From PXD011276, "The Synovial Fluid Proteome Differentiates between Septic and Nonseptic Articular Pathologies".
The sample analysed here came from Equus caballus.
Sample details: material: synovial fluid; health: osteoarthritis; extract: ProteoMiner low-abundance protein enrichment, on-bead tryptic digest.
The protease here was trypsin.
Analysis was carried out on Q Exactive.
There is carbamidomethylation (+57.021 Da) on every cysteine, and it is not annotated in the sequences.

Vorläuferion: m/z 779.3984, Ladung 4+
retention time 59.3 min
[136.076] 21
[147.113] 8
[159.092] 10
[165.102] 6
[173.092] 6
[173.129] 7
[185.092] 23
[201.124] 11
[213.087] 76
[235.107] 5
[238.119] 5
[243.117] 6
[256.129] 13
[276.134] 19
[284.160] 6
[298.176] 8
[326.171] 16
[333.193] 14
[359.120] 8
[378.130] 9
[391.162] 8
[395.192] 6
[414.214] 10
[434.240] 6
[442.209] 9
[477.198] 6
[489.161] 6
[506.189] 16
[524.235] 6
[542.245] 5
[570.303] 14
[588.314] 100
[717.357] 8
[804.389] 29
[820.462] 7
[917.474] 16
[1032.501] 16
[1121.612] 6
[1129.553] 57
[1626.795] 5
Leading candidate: KKEVYTATSIFQDDFVIPDISEPGTWK (0.90)
PTMs: none
Molecular formula: C144H216N32O45
Theoretical neutral mass: 3113.5597 Da
Precursor mass error: +1.5 ppm
Intensity explained: 90%
Bond coverage: 12 of 26
Measured neutral mass: 3113.564 Da
Stretches of unproven order: K1-A7, T8-I10, F11-D14, F15-I17, P23-G24
Interpreted peaks:
imm(Y)	136.08
y1	147.11
imm(W)	159.09
int. TA	173.09
int. SI-CO	173.13
int. PD-CO	185.09
int. SI	201.12
int. PD	213.09
int. PGT-H2O	238.12
int. PGT	256.13
int. FQ	276.13
int. IPD	326.17
y2	333.19
int. QDD	359.12
int. DDF	378.13
int. FQD	391.16
y3	434.24
int. PGTW	442.21
int. DDFV	477.20
int. FQDD	506.19
int. PDISE	542.25
y5-H2O	570.30
y5	588.31
y6	717.36
y7	804.39
b7	820.46
y8	917.47
y9	1032.50
b10	1121.61
y10	1129.55
b14	1626.80